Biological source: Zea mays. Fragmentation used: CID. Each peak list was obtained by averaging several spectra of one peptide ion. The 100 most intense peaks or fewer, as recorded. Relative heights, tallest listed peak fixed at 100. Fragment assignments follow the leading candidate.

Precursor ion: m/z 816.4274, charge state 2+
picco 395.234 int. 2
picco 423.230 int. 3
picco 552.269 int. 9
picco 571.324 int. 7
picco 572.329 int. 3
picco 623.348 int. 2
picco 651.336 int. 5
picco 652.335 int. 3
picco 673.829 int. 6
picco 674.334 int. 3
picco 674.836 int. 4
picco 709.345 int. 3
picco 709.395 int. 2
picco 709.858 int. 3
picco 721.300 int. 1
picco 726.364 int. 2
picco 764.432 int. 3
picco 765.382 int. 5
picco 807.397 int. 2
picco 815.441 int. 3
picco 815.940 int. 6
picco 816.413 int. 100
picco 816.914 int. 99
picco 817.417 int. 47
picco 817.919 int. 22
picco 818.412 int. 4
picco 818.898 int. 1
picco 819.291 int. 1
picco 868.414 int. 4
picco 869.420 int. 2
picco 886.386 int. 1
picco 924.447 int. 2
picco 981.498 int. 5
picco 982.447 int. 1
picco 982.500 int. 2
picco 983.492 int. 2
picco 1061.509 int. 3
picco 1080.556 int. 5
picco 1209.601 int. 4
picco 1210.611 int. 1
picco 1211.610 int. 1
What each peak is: a4 (395.234) | b4 (423.230) | b5 (552.269) | y4 (571.324) | y4 13C (572.329) | a6 (623.348) | b6 (651.336) | b6 13C (652.335) | y10^2 (673.829) | y10^2 13C (674.334) | y10^2 13C2 (674.836) | y11^2 (709.345) | y11^2 13C (709.858) | b7 (764.432) | precursor-H2O^2 (807.397) | precursor^2 (816.413) | precursor^2 13C (816.914) | precursor^2 13C2 (817.417) | precursor^2 13C3 (817.919) | y6 (868.414) | y6 13C (869.420) | b8 (924.447) | y7 (981.498) | y7 13C (982.500) | y7 13C2 (983.492) | b9 (1061.509) | y8 (1080.556) | y9 (1209.601) | y9 13C (1210.611) | y9 13C2 (1211.610)
Peptide: LTAHEVLC[+57.0215]HPWIR
Reliability: 99%
PTMs: carbamidomethylation on C8 | Molecular formula: C74H114N22O18S | Explained intensity: 93% | Order not shown by the fragments: L1-T2, P10-R13